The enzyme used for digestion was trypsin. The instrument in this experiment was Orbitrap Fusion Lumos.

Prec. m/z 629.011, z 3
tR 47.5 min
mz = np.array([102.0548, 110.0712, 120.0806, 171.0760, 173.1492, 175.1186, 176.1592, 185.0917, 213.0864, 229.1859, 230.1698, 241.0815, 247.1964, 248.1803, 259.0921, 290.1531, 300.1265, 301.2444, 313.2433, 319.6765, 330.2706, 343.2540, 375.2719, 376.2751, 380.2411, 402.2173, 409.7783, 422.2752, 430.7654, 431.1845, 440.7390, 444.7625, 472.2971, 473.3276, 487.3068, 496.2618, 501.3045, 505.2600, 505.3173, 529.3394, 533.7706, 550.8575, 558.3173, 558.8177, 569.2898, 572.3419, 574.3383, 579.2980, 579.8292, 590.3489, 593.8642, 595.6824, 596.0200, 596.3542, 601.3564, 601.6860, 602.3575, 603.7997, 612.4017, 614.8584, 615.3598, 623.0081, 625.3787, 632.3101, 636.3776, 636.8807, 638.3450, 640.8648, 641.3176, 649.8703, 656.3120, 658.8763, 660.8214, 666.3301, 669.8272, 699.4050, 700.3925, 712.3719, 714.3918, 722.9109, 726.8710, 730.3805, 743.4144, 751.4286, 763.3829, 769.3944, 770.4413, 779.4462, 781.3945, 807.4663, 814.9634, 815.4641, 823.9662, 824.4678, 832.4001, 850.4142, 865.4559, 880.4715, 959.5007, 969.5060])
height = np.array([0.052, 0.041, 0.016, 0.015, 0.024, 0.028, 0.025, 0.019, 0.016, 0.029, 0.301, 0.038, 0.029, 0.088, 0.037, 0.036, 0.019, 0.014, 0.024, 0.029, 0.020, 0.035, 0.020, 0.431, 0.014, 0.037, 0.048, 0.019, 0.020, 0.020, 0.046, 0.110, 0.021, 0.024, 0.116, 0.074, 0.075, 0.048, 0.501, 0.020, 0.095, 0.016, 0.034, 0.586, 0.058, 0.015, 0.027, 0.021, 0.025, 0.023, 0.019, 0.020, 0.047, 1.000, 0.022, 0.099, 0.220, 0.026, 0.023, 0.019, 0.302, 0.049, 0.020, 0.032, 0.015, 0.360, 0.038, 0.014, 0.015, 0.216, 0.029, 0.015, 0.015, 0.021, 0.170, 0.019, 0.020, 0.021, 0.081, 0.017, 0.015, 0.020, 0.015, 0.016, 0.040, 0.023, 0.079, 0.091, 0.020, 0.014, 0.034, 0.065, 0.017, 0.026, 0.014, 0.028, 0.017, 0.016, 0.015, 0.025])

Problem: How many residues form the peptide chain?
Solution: A total of 10 residues.

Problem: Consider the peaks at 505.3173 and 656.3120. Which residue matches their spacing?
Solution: The step is 150.9947; cysteine (C) with trioxidation has residue mass 150.9939 and matches it.

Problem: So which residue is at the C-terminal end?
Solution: Lysine, symbol K.

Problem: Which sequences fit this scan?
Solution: {"[TMT6plex]-GDK[TMT6plex]ELDLC[Trioxidation]EK[TMT6plex]": "90%"}

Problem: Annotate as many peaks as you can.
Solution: 102.0548 = immonium E; 230.1698 = whole tag; 376.2751 = y_1; 380.2411 = b_3^2; 402.2173 = b_2; 444.7625 = b_4^2; 487.3068 = y_2-H2O; 501.3045 = b_5^2; 505.3173 = y_2; 558.8177 = b_6^2; 615.3598 = b_7^2; 623.0081 = prec-H2O^3; 656.3120 = y_3; 769.3944 = y_4

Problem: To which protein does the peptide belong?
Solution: Titin (Ttn, A2ASS6), residues 30873 to 30882.

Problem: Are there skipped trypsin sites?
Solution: Missed sites: 1, after K3.